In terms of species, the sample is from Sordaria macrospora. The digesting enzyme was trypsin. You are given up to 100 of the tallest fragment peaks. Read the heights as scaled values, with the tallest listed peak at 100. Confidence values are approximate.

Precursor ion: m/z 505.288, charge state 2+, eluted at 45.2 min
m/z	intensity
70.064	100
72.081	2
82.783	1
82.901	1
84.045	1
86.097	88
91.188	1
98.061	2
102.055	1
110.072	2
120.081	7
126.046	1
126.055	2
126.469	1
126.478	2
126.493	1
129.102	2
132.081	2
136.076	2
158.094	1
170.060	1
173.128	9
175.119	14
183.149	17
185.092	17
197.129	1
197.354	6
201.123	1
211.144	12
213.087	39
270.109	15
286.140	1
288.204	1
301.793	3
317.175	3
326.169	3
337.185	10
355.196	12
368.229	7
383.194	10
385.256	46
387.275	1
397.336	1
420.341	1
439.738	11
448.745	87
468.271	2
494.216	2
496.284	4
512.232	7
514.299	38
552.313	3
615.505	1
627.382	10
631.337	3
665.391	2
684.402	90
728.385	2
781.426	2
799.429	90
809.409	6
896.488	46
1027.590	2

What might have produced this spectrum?
IPDGLEPLR (confidence 99%)

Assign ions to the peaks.
P immonium 70.064, E-H2O immonium 84.045, L/I immonium 86.097, E immonium 102.055, y1-NH3 158.094, y1 175.119, a2 183.149, internal PD-CO 185.092, b2 211.144, internal PD 213.087, internal PDG 270.109, internal DGL 286.140, y2 288.204, b3 326.169, a4 355.196, y3-NH3 368.229, b4 383.194, y3 385.256, y8-H2O²⁺ 439.738, y8²⁺ 448.745, b5 496.284, internal PDGLE 512.232, y4 514.299, y5 627.382, y6 684.402, y7-H2O 781.426, y7 799.429, y8 896.488

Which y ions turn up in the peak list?
y1, y2, y3, y4, y5, y6, y7 and y8.

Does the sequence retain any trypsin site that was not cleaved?
Count: 0.

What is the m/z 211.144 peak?
You are looking at b2 at m/z 211.144, which corresponds to the first 2 residues (IP), charge 1+.